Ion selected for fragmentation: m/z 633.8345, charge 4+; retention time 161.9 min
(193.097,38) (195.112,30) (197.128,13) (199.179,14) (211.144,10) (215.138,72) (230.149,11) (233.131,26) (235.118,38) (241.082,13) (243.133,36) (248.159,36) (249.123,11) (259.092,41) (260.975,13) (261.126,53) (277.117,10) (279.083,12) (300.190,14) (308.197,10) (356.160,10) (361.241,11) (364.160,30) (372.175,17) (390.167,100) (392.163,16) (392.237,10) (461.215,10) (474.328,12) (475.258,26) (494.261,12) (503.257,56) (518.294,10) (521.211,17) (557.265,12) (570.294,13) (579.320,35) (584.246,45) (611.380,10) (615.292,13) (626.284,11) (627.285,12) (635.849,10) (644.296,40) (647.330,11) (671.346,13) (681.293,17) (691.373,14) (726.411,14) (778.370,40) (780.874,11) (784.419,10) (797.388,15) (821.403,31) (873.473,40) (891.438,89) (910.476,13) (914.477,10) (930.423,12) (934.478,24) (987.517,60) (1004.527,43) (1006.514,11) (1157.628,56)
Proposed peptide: GYPHEPPLLEEIGINFDHIITK
ID confidence: near certain, 99%
PTMs: none
Monoisotopic mass: 2531.3060 Da
Mass error: +1.1 ppm
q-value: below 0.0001
Measured neutral mass: 2531.309 Da
Residues the ladder does not order: G1-E5, P7-L8, G13-I14, T21-K22
Labelled peaks:
(193.097,38)[a2] (195.112,30)[?] (197.128,13)[?] (199.179,14)[?] (211.144,10)[?] (215.138,72)[?] (230.149,11)[y2-H2O] (233.131,26)[?] (235.118,38)[?] (241.082,13)[?] (243.133,36)[?] (248.159,36)[y2] (249.123,11)[?] (259.092,41)[?] (260.975,13)[?] (261.126,53)[?] (277.117,10)[?] (279.083,12)[?] (300.190,14)[?] (308.197,10)[internal PPL] (356.160,10)[?] (361.241,11)[y3] (364.160,30)[internal PHE] (372.175,17)[internal LEE] (390.167,100)[?] (392.163,16)[?] (392.237,10)[?] (461.215,10)[internal PHEP] (474.328,12)[y4] (475.258,26)[?] (494.261,12)[y8^2+] (503.257,56)[?] (518.294,10)[?] (521.211,17)[?] (557.265,12)[?] (570.294,13)[?] (579.320,35)[y10^2+] (584.246,45)[b5] (611.380,10)[y5] (615.292,13)[?] (626.284,11)[?] (627.285,12)[?] (635.849,10)[y11^2+] (644.296,40)[?] (647.330,11)[?] (671.346,13)[internal PHEPPL] (681.293,17)[b6] (691.373,14)[y12-H2O^2+] (726.411,14)[y6] (778.370,40)[?] (780.874,11)[?] (784.419,10)[?] (797.388,15)[?] (821.403,31)[b15-H2O^2+] (873.473,40)[y7] (891.438,89)[b8] (910.476,13)[?] (914.477,10)[?] (930.423,12)[?] (934.478,24)[?] (987.517,60)[y8] (1004.527,43)[b9] (1006.514,11)[?] (1157.628,56)[y10]

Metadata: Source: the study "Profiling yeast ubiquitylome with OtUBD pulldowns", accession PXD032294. Sample organism: Saccharomyces cerevisiae. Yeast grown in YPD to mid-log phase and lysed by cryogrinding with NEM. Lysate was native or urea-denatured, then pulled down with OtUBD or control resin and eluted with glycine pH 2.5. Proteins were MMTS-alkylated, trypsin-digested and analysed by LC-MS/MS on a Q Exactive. Sample conditions: material: whole cell lysate, affinity pulldown eluate; medium: YPD; time: mid-exponential phase. Protein digestion was performed with trypsin. Data acquired on Q Exactive.